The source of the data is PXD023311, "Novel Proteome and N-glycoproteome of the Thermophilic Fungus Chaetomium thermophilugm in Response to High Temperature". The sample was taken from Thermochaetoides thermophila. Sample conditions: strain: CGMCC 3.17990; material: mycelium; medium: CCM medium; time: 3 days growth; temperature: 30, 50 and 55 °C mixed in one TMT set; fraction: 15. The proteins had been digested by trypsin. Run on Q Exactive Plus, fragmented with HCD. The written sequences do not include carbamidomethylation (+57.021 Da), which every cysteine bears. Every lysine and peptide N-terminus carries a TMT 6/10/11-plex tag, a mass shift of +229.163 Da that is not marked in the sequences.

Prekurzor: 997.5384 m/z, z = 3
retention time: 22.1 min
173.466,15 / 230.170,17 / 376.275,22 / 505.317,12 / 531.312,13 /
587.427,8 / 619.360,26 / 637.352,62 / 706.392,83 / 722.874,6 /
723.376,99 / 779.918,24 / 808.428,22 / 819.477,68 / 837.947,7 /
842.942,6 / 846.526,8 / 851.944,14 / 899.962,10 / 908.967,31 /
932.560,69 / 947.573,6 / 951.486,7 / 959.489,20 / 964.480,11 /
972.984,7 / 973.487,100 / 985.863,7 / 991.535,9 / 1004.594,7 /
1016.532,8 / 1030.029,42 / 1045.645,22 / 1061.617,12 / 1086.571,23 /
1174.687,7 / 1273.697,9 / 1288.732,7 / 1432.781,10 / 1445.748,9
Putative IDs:
#1 KMQTGGPDGDLGSNEILLSNEK 0.99
Monoisotopic mass: 2989.5999 Da
Cleavages seen: 18 of 21
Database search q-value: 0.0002
Taxon: Chaetomium thermophilum
What each peak is: b15^2 973.49; b10^2 723.38; y4 706.39; y6 932.56; y5 819.48; b8^2 637.35; b16^2 1030.03; b14^2 908.97; y3 619.36; b11^2 779.92; b17^2 1086.57; y1 376.28; b12^2 808.43; y7 1045.65; intact tag 230.17; b13^2 851.94; b6^2 531.31; b6 1061.62; y2 505.32; b15-H2O^2 964.48; y11 1432.78; b14-H2O^2 899.96; b8 1273.70; p-H2O^3 991.54; b10 1445.75; b1 587.43; b3 846.53; y9 1288.73; y8 1174.69; b5 1004.59; b4 947.57; b13-H2O^2 842.94